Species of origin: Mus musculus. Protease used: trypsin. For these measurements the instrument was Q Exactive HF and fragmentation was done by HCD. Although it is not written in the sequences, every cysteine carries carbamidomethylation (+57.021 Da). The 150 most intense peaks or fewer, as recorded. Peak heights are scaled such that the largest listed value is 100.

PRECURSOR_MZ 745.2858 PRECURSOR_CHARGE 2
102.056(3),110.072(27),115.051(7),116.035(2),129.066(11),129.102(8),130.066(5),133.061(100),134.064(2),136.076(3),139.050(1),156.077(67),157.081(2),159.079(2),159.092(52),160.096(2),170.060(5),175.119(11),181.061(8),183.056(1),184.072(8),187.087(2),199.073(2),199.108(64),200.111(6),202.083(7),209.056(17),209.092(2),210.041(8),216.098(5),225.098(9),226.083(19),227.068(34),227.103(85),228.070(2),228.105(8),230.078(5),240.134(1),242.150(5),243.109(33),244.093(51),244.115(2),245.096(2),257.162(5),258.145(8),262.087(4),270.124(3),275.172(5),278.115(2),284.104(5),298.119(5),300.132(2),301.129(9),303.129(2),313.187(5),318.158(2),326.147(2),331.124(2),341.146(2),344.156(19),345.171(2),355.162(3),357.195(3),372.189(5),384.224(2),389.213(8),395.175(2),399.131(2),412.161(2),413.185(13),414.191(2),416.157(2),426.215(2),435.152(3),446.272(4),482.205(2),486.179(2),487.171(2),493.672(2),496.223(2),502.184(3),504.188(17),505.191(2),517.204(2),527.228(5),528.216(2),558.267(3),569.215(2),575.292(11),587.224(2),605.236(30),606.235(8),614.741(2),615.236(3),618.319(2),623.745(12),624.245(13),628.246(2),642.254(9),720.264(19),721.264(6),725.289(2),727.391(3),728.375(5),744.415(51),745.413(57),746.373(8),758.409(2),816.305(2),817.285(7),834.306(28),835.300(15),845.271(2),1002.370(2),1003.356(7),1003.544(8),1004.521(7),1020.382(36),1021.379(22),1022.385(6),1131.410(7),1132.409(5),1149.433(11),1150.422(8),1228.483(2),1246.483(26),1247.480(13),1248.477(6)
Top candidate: DQPEWNDTCTSH
Reliability: 99%
PTMs: only the fixed ones
Formula: C60H84N18O25S
Calculated monoisotopic mass: 1488.5576 Da
Precursor error: -0.4 ppm
Share of listed intensity explained: 64%
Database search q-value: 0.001
Protein match: NACHT, LRR and PYD domains-containing protein 3 (Nlrp3, Q8R4B8)
Organism: Mus musculus
Neutral mass: 1488.557 Da
Peptide ends: one end was not made by the enzyme
Order taken from the database: D1-Q2
Labelled peaks:
E immonium 102.056
H immonium 110.072
y1+ 156.077
y1+ isotope 157.081
W immonium 159.092
W immonium isotope 160.096
int. PE-CO 199.108
int. PE-CO isotope 200.111
int. ND-CO 202.083
int. PE-H2O 209.092
a2+ 216.098
y2-H2O+ 225.098
b2-H2O+ 226.083
b2-NH3+ 227.068
int. PE 227.103
b2-NH3+ isotope 228.070
int. PE isotope 228.105
int. ND 230.078
y2+ 243.109
b2+ 244.093
b2+ isotope 245.096
int. TC 262.087
int. WN 301.129
y3-H2O+ 326.147
int. NDT 331.124
b3+ 341.146
y3+ 344.156
int. QPE 355.162
int. PEW-H2O 395.175
int. PEW 413.185
int. PEW isotope 414.191
int. WND 416.157
y4-H2O+ 486.179
y8-NH3++ 502.184
y4+ 504.188
y4+ isotope 505.191
int. WNDT 517.204
int. PEWN 527.228
y5-H2O+ 587.224
y5+ 605.236
y5+ isotope 606.235
y10-H2O++ 614.741
y10-NH3++ 615.236
y10++ 623.745
y10++ isotope 624.245
int. PEWND 642.254
y6+ 720.264
y6+ isotope 721.264
y7-NH3+ 817.285
y7+ 834.306
y8-H2O+ 1002.370
y8-NH3+ 1003.356
y8+ 1020.382
y8+ isotope 1021.379
y8+ 2nd isotope 1022.385
y9-H2O+ 1131.410
y9-H2O+ isotope 1132.409
y9+ 1149.433
y10+ 1246.483
y10+ isotope 1247.480
y10+ 2nd isotope 1248.477